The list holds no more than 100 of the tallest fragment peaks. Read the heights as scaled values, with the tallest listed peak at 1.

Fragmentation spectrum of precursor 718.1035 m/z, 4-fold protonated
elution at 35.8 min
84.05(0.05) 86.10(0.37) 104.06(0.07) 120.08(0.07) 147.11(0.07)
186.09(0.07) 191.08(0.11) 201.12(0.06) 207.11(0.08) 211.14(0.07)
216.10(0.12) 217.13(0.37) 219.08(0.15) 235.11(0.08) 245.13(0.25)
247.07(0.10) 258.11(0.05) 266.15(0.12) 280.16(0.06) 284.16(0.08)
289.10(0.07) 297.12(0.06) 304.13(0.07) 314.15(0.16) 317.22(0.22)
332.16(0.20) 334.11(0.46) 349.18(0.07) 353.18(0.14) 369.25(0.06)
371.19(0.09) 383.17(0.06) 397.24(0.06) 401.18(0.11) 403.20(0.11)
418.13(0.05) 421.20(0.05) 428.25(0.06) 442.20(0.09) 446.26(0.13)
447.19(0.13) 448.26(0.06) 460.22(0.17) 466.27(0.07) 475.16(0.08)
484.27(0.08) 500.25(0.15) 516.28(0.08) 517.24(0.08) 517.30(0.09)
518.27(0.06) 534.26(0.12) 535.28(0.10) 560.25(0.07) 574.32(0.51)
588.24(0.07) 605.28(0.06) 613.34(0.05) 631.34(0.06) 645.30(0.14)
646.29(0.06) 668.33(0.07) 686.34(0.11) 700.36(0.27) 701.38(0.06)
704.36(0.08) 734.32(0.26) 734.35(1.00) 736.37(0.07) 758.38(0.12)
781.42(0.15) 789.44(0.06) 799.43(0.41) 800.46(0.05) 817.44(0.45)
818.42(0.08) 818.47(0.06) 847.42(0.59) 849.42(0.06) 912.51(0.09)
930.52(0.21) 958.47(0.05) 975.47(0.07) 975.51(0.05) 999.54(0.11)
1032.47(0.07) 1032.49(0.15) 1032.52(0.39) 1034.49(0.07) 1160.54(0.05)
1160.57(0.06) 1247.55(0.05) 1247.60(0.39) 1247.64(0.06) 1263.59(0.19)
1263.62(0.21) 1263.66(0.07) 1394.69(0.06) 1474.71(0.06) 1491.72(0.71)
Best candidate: LPSVSFSVVSM[Oxidation]DLPFSQGQIC[Carbamidomethyl]GAEGIK, near certain, 99%
Modifications: oxidation on M11 and carbamidomethylation on C21
Chemical formula: C126H201N31O41S2
Share of listed intensity explained: 60%
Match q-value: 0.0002
Taxon: Helicobacter pylori
Precursor neutral mass: 2868.385 Da
Marked peaks:
147.11	y1
186.09	internal QG
207.11	internal SF-CO
211.14	b2
216.10	internal SQ
217.13	internal PF-CO
235.11	internal SF
245.13	internal PF
258.11	internal GAE
266.15	internal PSV-H2O
280.16	b3-H2O
284.16	internal PSV
289.10	internal C[Carbamidomethyl]GA
314.15	internal PFS-H2O
317.22	y3
332.16	internal PFS
369.25	a4
371.19	internal PSVS
397.24	b4
401.18	internal SQGQ
418.13	internal C[Carbamidomethyl]GAE
421.20	internal SVSF
428.25	y4-H2O
446.26	y4
460.22	internal PFSQ
466.27	b5-H2O
484.27	b5
517.24	internal PFSQG
517.30	y5
574.32	y6
613.34	b6-H2O
631.34	b6
645.30	internal PFSQGQ
700.36	b7-H2O
734.35	y7
799.43	b8-H2O
817.44	b8
847.42	y8
958.47	y9-NH3
975.47	y9
1032.52	y10
1160.57	y11
1247.60	y12
1394.69	y13
1474.71	y14-NH3
1491.72	y14

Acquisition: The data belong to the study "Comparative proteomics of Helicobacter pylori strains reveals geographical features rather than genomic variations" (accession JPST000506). Recorded for this sample: organism: Helicobacter pylori. The protein sample was treated with trypsin for digestion.